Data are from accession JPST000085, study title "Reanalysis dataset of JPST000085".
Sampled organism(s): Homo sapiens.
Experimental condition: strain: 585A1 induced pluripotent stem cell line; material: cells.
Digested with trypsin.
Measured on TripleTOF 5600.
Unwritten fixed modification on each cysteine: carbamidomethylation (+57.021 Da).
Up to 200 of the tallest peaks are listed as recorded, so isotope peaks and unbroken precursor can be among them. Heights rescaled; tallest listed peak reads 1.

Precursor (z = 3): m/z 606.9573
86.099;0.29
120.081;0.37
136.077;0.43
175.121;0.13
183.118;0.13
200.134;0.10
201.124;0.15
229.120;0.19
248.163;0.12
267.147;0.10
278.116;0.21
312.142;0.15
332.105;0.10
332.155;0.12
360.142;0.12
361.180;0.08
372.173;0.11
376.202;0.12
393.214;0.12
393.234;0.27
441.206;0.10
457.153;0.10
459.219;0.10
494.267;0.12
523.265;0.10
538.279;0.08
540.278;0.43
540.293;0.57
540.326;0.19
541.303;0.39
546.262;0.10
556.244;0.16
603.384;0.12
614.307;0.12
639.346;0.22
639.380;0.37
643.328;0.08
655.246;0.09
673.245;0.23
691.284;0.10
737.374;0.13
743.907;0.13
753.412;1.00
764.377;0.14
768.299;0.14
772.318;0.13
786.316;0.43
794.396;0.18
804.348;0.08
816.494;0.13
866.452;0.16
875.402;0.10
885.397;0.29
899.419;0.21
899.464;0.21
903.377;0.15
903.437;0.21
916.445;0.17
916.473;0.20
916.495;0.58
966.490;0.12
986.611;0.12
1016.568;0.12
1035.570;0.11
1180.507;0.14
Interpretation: LSEDEETVYNVFFAR, probable
Monoisotopic mass: 1817.8472 Da
Matched intensity: 41%
Bond coverage: 7 of 14
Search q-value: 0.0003
Protein: Transcription termination factor 2 (TTF2, Q9UNY4)
Residues: 847-861
Protein's organism: Homo sapiens
Measured neutral mass: 1817.850 Da
Stretches of unproven order: L1-S2, E3-V8, F13-A14
Identified fragments: imm L/I 86.099 | imm F 120.081 | imm Y 136.077 | y1 175.121 | b2 201.124 | internal-EET 360.142 | y3-NH3 376.202 | y3 393.234 | y4-NH3 523.265 | y4 540.293 | y10-H2O 2+ 614.307 | y6 753.412 | b7-H2O 786.316 | a8 875.402 | b8-H2O 885.397 | y7-NH3 899.464 | b8 903.377 | y7 916.473 | b10 1180.507